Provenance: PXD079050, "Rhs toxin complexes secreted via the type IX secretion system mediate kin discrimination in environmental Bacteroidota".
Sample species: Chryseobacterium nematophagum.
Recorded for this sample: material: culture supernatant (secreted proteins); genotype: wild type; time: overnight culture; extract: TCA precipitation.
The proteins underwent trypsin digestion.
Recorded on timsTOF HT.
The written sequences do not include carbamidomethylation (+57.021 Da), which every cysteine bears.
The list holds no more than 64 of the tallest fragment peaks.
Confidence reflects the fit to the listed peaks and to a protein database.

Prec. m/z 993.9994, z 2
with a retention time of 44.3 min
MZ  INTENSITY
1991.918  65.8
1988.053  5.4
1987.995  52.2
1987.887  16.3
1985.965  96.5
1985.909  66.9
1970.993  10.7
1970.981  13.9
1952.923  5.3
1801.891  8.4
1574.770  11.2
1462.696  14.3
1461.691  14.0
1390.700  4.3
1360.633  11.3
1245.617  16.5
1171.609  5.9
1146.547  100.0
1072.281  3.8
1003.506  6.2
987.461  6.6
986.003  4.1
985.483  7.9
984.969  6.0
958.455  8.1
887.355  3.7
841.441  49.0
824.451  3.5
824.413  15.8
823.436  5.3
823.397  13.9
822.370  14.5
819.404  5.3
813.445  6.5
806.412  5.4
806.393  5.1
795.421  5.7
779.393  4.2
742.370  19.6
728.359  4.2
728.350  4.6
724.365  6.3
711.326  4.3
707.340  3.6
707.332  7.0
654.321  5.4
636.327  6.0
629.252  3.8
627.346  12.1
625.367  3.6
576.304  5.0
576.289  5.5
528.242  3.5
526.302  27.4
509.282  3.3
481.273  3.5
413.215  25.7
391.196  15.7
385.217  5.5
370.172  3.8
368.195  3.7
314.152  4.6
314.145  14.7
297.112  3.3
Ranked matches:
  ANQVITN(deam)VPNIDMNSDLK	99%
Modified residues: deamidation on N7 | Formula: C83H139N23O31S | Calculated monoisotopic mass: 1985.9728 Da | Precursor mass error: +5.8 ppm | Explained intensity: 44% | Source protein: RagB/SusD family nutrient uptake outer membrane protein (D1632_13010, A0A3M7L919)
Fragment matches:
1146.55,y10
841.44,b8
526.30,b5
413.22,b4
742.37,b7
1245.62,y11
824.41,b8-NH3
314.15,b3
822.37,y7
1462.70,y13 isotope
1461.69,y13
627.35,b6
1360.63,y12
1574.77,y14
1801.89,y16
985.48,prec-NH3^2
813.45,a8
724.37,b7-H2O
385.22,a4
823.44,b8-H2O
576.30,y5
707.34,y6